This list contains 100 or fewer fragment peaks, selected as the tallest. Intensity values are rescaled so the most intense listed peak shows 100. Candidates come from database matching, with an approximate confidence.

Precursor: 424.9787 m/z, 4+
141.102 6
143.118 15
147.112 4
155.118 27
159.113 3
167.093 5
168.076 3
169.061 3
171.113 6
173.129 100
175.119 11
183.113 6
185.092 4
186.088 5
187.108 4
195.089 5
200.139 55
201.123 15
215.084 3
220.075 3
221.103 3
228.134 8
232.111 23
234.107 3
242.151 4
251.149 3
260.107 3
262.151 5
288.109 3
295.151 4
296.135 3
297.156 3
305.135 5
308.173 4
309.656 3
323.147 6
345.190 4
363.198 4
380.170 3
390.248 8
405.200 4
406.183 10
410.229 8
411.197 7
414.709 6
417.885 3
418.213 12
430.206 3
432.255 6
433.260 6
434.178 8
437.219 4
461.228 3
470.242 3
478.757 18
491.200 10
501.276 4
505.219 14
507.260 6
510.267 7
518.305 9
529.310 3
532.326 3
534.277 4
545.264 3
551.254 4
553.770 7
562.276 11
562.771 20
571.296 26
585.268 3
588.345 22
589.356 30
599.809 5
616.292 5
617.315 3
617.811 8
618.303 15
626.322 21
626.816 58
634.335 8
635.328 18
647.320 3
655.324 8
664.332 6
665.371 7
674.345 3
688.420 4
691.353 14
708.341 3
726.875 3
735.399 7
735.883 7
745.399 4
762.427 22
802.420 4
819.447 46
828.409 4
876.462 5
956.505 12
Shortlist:
* (+57.02)-AVSLQGQHGPFQSRK | 65%
Labelled peaks: {"y1": 147.11, "a2": 200.14, "b2": 228.13, "b3-H2O": 297.16, "internal GQH": 323.15, "internal GQHG": 380.17, "y3": 390.25, "y7++": 410.23, "internal GPFQ": 430.21, "y8-NH3++": 470.24, "y8++": 478.76, "y4-NH3": 501.28, "y4": 518.31, "y9-NH3++": 534.28, "y10++": 571.30, "y11-H2O++": 626.32, "y11-NH3++": 626.82, "y11++": 635.33, "y5": 665.37, "y13-NH3++": 726.88, "y6-NH3": 745.40, "y6": 762.43, "y7-NH3": 802.42, "y7": 819.45, "y8": 956.51}

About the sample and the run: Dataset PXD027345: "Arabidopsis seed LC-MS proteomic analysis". The biological source of the sample is Arabidopsis thaliana. Recorded for this sample: strain: Columbia-0; material: germinating seeds; genotype: wild type; extract: total protein, chloroform/methanol precipitation, tryptic digest. Proteins were digested with trypsin. Setup: Q Exactive HF, HCD.